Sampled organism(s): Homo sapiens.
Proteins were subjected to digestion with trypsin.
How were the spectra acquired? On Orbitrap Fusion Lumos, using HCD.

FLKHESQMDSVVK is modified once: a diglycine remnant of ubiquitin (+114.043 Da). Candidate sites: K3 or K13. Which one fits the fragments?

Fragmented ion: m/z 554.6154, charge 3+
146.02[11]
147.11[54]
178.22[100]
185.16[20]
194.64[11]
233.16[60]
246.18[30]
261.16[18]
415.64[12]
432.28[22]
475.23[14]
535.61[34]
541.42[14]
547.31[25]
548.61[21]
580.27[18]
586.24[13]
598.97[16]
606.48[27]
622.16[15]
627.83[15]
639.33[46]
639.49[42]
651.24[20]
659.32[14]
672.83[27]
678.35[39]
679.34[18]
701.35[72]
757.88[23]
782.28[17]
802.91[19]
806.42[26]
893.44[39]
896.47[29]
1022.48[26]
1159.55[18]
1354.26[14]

The site of modification is K3; the peptide is FLK[+114.0429]HESQMDSVVK. There is a fit between y1 at 147.11, y6 at 678.35 and y8 at 893.44 and K3, and none between y1 at 147.11, y6 at 678.35 and y8 at 893.44 and K13.

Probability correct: 0.99
Explained peaks:
  147.11 y1
  233.16 a2
  246.18 y2
  261.16 b2
  432.28 y4
  547.31 y5
  548.61 precursor-H2O+++
  580.27 y10++
  678.35 y6
  701.35 y11++
  757.88 y12++
  806.42 y7
  893.44 y8
  1022.48 y9
  1159.55 y10